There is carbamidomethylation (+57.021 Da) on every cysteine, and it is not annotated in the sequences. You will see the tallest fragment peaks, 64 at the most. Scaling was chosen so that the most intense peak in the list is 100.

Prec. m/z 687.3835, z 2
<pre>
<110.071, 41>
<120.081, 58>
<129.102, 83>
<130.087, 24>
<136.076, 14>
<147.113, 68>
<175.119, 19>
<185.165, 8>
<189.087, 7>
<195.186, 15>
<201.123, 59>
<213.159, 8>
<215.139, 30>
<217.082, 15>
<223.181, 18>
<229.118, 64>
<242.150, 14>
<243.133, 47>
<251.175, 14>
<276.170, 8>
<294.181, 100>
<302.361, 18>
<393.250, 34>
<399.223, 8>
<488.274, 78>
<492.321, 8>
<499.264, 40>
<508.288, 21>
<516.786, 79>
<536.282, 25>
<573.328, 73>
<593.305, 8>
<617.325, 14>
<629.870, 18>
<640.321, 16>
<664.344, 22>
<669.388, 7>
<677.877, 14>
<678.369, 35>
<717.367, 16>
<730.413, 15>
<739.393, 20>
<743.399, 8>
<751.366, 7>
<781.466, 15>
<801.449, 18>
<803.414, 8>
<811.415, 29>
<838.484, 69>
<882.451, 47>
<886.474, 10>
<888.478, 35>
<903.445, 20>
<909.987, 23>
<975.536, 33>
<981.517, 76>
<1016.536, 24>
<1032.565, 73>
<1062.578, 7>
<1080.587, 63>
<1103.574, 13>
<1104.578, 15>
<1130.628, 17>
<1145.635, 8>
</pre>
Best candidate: DLIGHGAFAVVFK
Match confidence: 0.99
Could also be: -
Formula: C66H100N16O16
From protein: Serine/threonine-protein kinase ULK1 (ULK1, O75385)
Organism: Homo sapiens
Neutral mass: 1372.752 Da
Residues the ladder does not order: none
Peaks accounted for:
* 294.181 = y2
* 129.102 = y1-H2O
* 516.786 = y10 2+
* 488.274 = y9 2+
* 981.517 = b10
* 573.328 = y11 2+
* 1032.565 = y10
* 838.484 = y8
* 147.113 = y1
* 229.118 = b2
* 1080.587 = b11
* 201.123 = a2
* 120.081 = imm(F)
* 882.451 = b9
* 110.071 = imm(H)
* 678.369 = precursor-H2O 2+
* 393.250 = y3
* 975.536 = y9
* 811.415 = b8
* 536.282 = b5
* 130.087 = y1-NH3
* 664.344 = b7
* 508.288 = a5
* 629.870 = y12 2+
* 781.466 = y7
* 593.305 = b6
* 276.170 = y2-H2O
* 399.223 = b4
* 1145.635 = y11
* 492.321 = y4
* 1062.578 = b11-H2O

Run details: The biological source of the sample is Homo sapiens. Sample conditions: material: cultured breast cancer cells. Peptides were generated by digestion with trypsin. Fragmentation | HCD.